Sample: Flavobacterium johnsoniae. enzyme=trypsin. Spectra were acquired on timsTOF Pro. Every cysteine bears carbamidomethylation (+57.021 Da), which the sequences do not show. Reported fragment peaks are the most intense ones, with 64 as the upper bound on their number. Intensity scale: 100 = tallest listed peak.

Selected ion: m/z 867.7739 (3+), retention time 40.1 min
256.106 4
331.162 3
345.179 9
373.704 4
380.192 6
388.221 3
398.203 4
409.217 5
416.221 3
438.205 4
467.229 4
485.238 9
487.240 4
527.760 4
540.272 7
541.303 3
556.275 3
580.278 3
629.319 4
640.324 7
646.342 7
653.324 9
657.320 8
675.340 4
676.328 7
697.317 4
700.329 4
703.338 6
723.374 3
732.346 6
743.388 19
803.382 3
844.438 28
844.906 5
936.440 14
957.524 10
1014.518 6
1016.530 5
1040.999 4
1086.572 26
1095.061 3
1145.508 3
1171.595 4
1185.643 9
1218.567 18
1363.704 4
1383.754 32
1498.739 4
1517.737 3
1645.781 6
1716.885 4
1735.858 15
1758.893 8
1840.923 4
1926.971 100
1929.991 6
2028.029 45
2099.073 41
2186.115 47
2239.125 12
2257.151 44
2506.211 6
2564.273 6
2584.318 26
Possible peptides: unidentified
Precursor neutral mass: 2600.300 Da